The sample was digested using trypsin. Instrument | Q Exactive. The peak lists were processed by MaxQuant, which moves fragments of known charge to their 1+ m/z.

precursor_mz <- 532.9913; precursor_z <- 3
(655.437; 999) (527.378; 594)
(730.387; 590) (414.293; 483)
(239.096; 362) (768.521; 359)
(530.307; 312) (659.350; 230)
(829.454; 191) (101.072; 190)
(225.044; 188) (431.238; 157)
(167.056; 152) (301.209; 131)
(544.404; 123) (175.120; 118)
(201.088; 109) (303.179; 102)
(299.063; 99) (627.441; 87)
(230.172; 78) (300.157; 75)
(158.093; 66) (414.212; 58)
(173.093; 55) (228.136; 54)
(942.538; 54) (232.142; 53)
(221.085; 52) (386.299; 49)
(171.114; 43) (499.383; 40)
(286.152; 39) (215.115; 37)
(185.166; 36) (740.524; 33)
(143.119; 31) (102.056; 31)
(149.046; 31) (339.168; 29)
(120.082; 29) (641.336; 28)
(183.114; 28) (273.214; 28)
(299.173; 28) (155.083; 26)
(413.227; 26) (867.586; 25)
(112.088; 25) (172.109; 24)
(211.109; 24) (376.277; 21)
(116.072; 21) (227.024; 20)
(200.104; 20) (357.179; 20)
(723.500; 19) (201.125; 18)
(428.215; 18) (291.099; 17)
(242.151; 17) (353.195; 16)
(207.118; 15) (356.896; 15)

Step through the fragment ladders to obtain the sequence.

For the precursor at m/z 532.9913 in charge state 3+, the neutral mass is 1595.952 Da.

y series | from C-terminus | start H2O + H+ (19.018):
y1 175.120: +156.102 = R
y2 232.142: +57.022 = G
y3 303.179: +71.037 = A
y4 431.238: +128.059 = Q
y5 530.307: +99.069 = V
y6 659.350: +129.043 = E
y7 730.387: +71.037 = A
y8 829.454: +99.067 = V
y9 942.538: +113.084 = L/I
Step from the last y ion to MH+: 654.42 = an open gap

b series read N-terminus first; origin at a proton (1.007):
b1 301.209: +300.202 = A with the terminal +229.16
b2 414.293: +113.084 = L/I
b3 527.378: +113.085 = L/I
b4 655.437: +128.059 = Q
b5 768.521: +113.084 = L/I
b6 867.586: +99.065 = V

Matched to (tmt)-ALLQLVAEVQAGR, 1595.956 Da calc. These steps cannot tell L from I.

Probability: 99%
Matched peaks:
y1 175.12
y2 232.14
y3 303.18
y4 431.24
y5 530.31
y6 659.35
y7 730.39
y8 829.45
y9 942.54
b1 301.21
b2 414.29
b3 527.38
b4 655.44
b5 768.52
b6 867.59
y1-NH3 158.09
y2-NH3 215.12
y3-NH3 286.15
y4-H2O 413.23
y4-NH3 414.21
y6-H2O 641.34
a1 273.21
a2 386.30
a3 499.38
a4 627.44
a5 740.52
int(VA-CO) 143.12
int(VA) 171.11
int(QA-CO) 172.11
int(AE-CO) 173.09
int(QA) 200.10
int(AE) 201.09
int(VQ) 228.14
int(LQ) 242.15
int(VQA) 299.17
int(VAE) 300.16
int(EVQ-H2O) 339.17
int(EVQ) 357.18
int(AEVQ) 428.22
immonium Q 101.07
immonium E 102.06
immonium R-NH3 112.09
tag ion 230.17